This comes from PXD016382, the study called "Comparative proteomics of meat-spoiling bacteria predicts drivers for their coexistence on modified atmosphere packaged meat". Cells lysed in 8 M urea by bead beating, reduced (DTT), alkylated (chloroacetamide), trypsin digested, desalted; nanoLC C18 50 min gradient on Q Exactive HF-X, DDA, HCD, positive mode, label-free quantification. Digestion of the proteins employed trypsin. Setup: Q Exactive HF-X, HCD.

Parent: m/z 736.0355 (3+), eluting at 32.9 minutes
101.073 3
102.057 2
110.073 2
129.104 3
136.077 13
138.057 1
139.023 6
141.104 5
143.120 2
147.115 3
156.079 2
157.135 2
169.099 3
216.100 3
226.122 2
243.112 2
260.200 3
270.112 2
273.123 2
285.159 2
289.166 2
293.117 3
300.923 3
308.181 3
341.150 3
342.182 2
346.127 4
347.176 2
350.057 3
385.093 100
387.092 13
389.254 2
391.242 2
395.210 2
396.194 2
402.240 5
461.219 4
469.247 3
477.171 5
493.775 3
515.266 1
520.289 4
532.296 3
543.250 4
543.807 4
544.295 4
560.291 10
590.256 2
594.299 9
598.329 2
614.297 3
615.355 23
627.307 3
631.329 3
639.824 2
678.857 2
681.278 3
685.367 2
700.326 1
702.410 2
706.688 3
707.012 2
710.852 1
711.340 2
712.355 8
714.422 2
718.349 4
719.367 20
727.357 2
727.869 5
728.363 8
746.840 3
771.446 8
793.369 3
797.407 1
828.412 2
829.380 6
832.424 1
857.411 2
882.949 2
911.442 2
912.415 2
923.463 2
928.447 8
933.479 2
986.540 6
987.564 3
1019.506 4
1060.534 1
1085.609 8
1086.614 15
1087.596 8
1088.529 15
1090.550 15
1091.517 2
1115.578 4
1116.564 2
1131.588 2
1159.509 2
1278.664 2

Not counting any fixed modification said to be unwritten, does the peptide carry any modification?
No, none to report.

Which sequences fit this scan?
  APGDTTATNVYESQGVPENKK, probability 99%

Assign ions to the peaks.
101.073 Q immonium
102.057 E immonium
129.104 y1-H2O
136.077 Y immonium
141.104 a2
147.115 y1
169.099 b2
226.122 b3
270.112 internal-PGD
273.123 internal-SQG
285.159 internal-QGV
308.181 y5++
341.150 b4
389.254 y3
469.247 internal-PENK
493.775 y9++
543.250 b6
598.329 y5-NH3
615.355 y5
639.824 y11++
712.355 y20+++
714.422 y6
771.446 y7
829.380 b9
832.424 y15++
882.949 y16++
928.447 b10
933.479 y17++
986.540 y9
1019.506 y19++
1091.517 b11
1115.578 y10
1278.664 y11